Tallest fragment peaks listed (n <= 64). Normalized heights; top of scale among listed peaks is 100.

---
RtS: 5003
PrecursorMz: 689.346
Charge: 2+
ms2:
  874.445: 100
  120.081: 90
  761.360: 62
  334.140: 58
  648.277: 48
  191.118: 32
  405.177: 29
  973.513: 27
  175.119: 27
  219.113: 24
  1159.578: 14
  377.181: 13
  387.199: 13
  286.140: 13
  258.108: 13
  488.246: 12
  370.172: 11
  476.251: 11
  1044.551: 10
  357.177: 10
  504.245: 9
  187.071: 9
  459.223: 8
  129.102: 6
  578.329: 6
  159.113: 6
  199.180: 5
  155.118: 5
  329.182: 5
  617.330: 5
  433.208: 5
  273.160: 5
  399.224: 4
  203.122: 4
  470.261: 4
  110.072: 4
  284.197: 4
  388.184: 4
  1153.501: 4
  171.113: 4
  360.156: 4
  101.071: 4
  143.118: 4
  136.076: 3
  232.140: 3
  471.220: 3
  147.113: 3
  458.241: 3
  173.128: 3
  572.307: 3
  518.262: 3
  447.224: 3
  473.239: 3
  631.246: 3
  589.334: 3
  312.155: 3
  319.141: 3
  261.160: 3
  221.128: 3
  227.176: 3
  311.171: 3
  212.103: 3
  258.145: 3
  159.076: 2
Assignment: FADAVLIC[Carbamidomethyl]TPDR
Reliability: near certain
Elemental formula: C60H96N16O19S; Calculated mass: 1376.6758 Da; Matched intensity: 85%; Protein's organism: Dicentrarchus labrax
Annotation: 175.119 = y1, 387.199 = y3, 488.246 = y4, 648.277 = y5, 761.360 = y6, 874.445 = y7, 973.513 = y8, 1044.551 = y9, 1159.578 = y10, 219.113 = b2, 334.140 = b3, 405.177 = b4, 504.245 = b5, 617.330 = b6, 370.172 = y3-17, 471.220 = y4-17, 631.246 = y5-17, 191.118 = a2, 377.181 = a4, 476.251 = a5, 589.334 = a6, 143.118 = AV-28 internal, 159.076 = AD-28 internal, 171.113 = AV internal, 187.071 = AD internal, 199.180 = LI-28 internal, 227.176 = LI internal, 258.108 = ADA internal, 284.197 = AVL internal, 286.140 = DAV internal, 357.177 = ADAV internal, 399.224 = DAVL internal, 120.081 = F immonium

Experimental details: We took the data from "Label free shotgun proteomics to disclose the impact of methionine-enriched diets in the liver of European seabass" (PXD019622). The sample was sourced from Dicentrarchus labrax. Conditions of this sample: material: liver; time: 85 days of feeding. The protease here was trypsin. Source instrument: Q Exactive.